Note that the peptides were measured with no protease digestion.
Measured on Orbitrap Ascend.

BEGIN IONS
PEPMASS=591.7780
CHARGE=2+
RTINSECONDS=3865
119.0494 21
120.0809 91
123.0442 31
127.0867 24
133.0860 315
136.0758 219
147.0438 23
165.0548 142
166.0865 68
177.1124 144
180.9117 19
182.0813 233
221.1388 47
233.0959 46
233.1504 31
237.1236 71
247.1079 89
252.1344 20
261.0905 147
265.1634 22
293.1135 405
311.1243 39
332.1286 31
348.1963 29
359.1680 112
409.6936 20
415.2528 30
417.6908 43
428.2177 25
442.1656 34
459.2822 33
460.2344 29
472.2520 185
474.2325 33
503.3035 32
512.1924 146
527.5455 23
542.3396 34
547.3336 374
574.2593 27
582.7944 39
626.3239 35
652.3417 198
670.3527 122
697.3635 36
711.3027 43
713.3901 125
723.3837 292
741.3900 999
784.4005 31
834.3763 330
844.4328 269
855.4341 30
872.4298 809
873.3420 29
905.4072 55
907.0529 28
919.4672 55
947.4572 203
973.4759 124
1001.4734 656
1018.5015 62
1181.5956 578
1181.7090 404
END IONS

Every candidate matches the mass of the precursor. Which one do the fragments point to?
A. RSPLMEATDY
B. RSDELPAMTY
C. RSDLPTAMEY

C, i.e. RSDLPTAMEY.

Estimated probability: 99%
Fragment matches: 136.0758 immonium Y | 182.0813 y1+ | 233.0959 int(ME-CO) | 261.0905 int(ME) | 293.1135 y2-H2O+ | 311.1243 y2+ | 332.1286 int(AME) | 359.1680 b3+ | 442.1656 y3+ | 472.2520 b4+ | 652.3417 b6-H2O+ | 670.3527 b6+ | 711.3027 y6+ | 713.3901 a7+ | 723.3837 b7-H2O+ | 741.3900 b7+ | 844.4328 a8+ | 872.4298 b8+ | 973.4759 a9+ | 1001.4734 b9+